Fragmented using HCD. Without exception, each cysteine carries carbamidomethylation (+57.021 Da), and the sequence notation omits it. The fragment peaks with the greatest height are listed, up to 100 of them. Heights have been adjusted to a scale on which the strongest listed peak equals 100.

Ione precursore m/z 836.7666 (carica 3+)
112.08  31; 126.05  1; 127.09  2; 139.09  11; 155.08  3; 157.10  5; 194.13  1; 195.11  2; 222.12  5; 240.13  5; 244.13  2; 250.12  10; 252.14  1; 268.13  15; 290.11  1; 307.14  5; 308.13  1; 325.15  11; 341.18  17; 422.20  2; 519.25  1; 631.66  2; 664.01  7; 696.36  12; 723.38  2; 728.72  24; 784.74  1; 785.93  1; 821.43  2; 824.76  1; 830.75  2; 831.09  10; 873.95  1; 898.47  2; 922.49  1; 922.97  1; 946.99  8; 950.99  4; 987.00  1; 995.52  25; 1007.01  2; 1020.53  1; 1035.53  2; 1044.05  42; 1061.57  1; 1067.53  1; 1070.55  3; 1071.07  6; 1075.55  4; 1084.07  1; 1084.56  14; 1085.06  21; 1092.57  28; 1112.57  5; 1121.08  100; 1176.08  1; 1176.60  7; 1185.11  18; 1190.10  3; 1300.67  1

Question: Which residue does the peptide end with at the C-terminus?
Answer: Glutamine (Q).

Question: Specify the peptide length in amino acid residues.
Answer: Residue count: 24.

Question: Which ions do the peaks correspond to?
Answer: {"y2": 244.13, "y3": 341.18, "y12": 1300.67, "y17++": 898.47, "y18++": 946.99, "y19++": 995.52, "y20++": 1044.05, "y21++": 1092.57, "y21+++": 728.72, "y22++": 1121.08, "y23++": 1185.11, "b2": 268.13, "b3": 325.15, "b4": 422.20, "b5": 519.25, "b20++": 1020.53, "b21++": 1084.56, "y19-NH3++": 987.00, "y20-NH3++": 1035.53, "y21-NH3++": 1084.07, "y22-NH3++": 1112.57, "y23-NH3++": 1176.60, "b2-H2O": 250.12, "b3-H2O": 307.14, "b3-NH3": 308.13, "b21-H2O++": 1075.55, "a1": 112.08, "a2": 240.13, "precursor-NH3+++": 831.09, "int GP-CO": 127.09, "int GP": 155.08, "int PP": 195.11, "int GPP": 252.14, "b21++ 13C": 1085.06}

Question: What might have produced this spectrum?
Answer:
- [Acetyl]-PQGPPPPPQGGRPPRPAQGQQPPQ | 0.99